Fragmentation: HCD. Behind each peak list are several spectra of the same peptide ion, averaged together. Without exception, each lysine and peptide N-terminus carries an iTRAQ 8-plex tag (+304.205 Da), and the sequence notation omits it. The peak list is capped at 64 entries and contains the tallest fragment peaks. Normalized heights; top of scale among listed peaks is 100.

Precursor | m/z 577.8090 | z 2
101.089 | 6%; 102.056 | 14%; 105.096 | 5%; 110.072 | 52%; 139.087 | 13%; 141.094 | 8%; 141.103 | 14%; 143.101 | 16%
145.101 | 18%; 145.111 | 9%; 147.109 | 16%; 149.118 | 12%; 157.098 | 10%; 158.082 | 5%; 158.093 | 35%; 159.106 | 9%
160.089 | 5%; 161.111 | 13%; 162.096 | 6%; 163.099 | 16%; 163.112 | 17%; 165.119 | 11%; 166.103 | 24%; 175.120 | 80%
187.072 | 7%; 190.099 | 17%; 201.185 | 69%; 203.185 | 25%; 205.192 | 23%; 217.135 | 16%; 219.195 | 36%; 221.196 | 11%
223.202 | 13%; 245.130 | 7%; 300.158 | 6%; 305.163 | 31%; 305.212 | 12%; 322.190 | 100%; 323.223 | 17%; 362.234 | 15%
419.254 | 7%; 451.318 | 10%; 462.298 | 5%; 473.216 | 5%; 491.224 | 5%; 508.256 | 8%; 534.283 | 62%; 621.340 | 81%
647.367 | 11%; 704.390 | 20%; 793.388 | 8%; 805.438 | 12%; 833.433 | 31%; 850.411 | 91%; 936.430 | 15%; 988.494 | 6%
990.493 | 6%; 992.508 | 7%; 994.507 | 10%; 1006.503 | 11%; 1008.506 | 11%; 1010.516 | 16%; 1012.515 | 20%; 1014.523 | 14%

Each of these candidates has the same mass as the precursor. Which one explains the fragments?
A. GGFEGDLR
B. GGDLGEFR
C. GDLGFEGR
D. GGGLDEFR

GGDLGEFR, labeled B.

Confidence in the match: 99%
Peak annotations:
- 102.056: E immonium
- 158.093: y1-NH3
- 175.120: y1
- 300.158: internal LGE
- 305.163: y2-NH3
- 305.212: intact tag
- 322.190: y2
- 362.234: b1
- 419.254: b2
- 491.224: y4-NH3
- 508.256: y4
- 534.283: b3
- 621.340: y5
- 647.367: b4
- 704.390: b5
- 793.388: y7
- 805.438: a6
- 833.433: b6